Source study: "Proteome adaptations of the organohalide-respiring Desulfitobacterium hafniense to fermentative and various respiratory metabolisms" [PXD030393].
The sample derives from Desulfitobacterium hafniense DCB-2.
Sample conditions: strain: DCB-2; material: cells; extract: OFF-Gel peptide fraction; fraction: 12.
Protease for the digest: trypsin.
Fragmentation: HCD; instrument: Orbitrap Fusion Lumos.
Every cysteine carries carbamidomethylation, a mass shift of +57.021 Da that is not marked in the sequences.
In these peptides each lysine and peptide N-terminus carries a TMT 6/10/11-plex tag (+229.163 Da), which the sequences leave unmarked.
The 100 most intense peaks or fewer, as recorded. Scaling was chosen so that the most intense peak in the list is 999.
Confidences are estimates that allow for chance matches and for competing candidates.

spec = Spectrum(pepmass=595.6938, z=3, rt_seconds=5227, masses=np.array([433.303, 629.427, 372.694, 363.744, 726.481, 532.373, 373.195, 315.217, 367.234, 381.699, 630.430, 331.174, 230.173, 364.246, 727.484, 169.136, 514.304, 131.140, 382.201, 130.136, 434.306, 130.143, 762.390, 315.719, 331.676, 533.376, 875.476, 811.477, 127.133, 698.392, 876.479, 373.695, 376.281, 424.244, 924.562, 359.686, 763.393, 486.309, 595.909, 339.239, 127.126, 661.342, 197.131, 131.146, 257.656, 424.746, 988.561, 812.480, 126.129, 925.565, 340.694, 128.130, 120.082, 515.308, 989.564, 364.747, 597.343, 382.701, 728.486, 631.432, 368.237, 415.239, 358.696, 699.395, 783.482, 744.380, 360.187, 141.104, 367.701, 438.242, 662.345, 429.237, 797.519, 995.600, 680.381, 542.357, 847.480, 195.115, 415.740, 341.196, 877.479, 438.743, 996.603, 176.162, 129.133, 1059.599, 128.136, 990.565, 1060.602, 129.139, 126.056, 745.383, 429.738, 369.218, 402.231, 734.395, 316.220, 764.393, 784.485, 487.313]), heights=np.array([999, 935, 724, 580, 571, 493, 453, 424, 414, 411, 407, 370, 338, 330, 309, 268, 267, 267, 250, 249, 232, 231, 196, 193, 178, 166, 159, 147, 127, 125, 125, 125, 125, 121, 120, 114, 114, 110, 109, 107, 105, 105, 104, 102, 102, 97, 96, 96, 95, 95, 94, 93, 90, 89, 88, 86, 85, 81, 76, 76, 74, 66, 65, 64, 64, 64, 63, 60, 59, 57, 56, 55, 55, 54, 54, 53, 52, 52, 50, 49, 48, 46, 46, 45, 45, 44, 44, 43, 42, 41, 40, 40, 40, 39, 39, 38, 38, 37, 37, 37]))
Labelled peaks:
| m/z | ion |
|---|---|
| 120.082 | imm F |
| 126.129 | reporter |
| 127.126 | reporter |
| 127.133 | reporter |
| 128.130 | reporter |
| 128.136 | reporter |
| 129.133 | reporter |
| 129.139 | reporter |
| 130.136 | reporter |
| 130.143 | reporter |
| 131.140 | reporter |
| 131.146 | reporter |
| 169.136 | internal PV-CO |
| 195.115 | internal PP |
| 197.131 | internal PV |
| 230.173 | cleaved tag |
| 257.656 | b2++ |
| 315.217 | y4++ |
| 315.719 | y4++ M+1 |
| 316.220 | y4++ M+2 |
| 331.174 | b3++ |
| 331.676 | b3++ M+1 |
| 339.239 | a1 |
| 363.744 | y5++ |
| 364.246 | y5++ M+1 |
| 364.747 | y5++ M+2 |
| 367.234 | b1 |
| 368.237 | b1 M+1 |
| 372.694 | b4-H2O++ |
| 373.195 | b4-H2O++ M+1 |
| 373.695 | b4-H2O++ M+2 |
| 376.281 | y1 |
| 381.699 | b4++ |
| 382.201 | b4++ M+1 |
| 382.701 | b4++ M+2 |
| 429.237 | b5-H2O++ |
| 429.738 | b5-H2O++ M+1 |
| 433.303 | y2 |
| 434.306 | y2 M+1 |
| 438.242 | b5++ |
| 438.743 | b5++ M+1 |
| 486.309 | a2 |
| 487.313 | a2 M+1 |
| 514.304 | b2 |
| 515.308 | b2 M+1 |
| 532.373 | y3 |
| 533.376 | y3 M+1 |
| 597.343 | b3-CH4SO |
| 629.427 | y4 |
| 630.430 | y4 M+1 |
| 631.432 | y4 M+2 |
| 661.342 | b3 |
| 662.345 | b3 M+1 |
| 698.392 | b4-CH4SO |
| 699.395 | b4-CH4SO M+1 |
| 726.481 | y5 |
| 727.484 | y5 M+1 |
| 728.486 | y5 M+2 |
| 734.395 | a4 |
| 744.380 | b4-H2O |
| 745.383 | b4-H2O M+1 |
| 762.390 | b4 |
| 763.393 | b4 M+1 |
| 764.393 | b4 M+2 |
| 797.519 | y6 |
| 811.477 | b5-CH4SO |
| 812.480 | b5-CH4SO M+1 |
| 847.480 | a5 |
| 875.476 | b5 |
| 876.479 | b5 M+1 |
| 877.479 | b5 M+2 |
| 924.562 | b6-CH4SO |
| 925.565 | b6-CH4SO M+1 |
| 988.561 | b6 |
| 989.564 | b6 M+1 |
| 990.565 | b6 M+2 |
| 995.600 | b7-CH4SO |
| 996.603 | b7-CH4SO M+1 |
| 1059.599 | b7 |
| 1060.602 | b7 M+1 |
Rank 1: HFM(+15.99)TLLAPPVGK
Estimated confidence: 0.99
Could also be: none
Modified residues: oxidation on M3
Theoretical neutral mass: 1784.0424 Da
Error: +9.6 ppm
Intensity explained: 92%
Organism: Desulfitobacterium hafniense
Precursor neutral mass: 1784.060 Da